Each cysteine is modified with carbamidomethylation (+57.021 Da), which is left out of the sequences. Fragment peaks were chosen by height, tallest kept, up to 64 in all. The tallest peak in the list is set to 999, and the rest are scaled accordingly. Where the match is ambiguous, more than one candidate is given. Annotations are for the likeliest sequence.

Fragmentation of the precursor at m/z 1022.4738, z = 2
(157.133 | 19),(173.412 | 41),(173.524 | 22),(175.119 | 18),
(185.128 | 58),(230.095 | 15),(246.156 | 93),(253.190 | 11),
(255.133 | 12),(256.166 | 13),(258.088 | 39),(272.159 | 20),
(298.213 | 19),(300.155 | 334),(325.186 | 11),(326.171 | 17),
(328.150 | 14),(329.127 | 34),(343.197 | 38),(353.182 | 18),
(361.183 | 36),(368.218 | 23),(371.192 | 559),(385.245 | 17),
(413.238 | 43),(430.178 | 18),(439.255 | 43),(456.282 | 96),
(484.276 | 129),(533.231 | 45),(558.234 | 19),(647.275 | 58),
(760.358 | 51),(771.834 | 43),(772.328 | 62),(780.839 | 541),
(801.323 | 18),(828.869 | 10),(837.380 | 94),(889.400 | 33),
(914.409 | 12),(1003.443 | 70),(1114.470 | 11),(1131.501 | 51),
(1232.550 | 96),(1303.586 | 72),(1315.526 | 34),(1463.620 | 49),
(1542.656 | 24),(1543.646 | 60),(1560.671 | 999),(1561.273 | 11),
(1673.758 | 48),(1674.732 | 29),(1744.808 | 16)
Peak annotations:
  157.133 internal IA-CO
  175.119 y1+
  185.128 internal IA
  246.156 y2+
  272.159 a3+
  298.213 internal IAL
  300.155 b3+
  329.127 internal PCA
  343.197 a4+
  353.182 b4-H2O+
  361.183 y3+
  371.192 b4+
  413.238 internal DIAL
  430.178 internal PCAT
  456.282 a5+
  484.276 b5+
  533.231 y5+
  558.234 internal PCATQ
  647.275 y6+
  760.358 y7+
  771.834 y14-H2O++
  772.328 y14-NH3++
  780.839 y14++
  828.869 y15-NH3++
  837.380 y15++
  889.400 y8+
  1003.443 y9+
  1114.470 y10-NH3+
  1131.501 y10+
  1232.550 y11+
  1303.586 y12+
  1463.620 y13+
  1542.656 y14-H2O+
  1543.646 y14-NH3+
  1560.671 y14+
  1673.758 y15+
Interpretation: ADIALPCATQNELNGDDAR
Conf.: very strong
Modifications: only the fixed ones
Theoretical neutral mass: 2042.9327 Da
Share of listed intensity explained: 91%
Bonds covered: 15 of 18
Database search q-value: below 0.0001
Observed mass: 2042.933 Da
Stretches of unproven order: A1-I3, G15-D16

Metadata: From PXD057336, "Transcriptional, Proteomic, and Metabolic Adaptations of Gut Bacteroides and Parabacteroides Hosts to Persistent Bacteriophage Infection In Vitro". Proteins were cut into peptides with trypsin. Measured on Orbitrap Exploris 480 (HCD).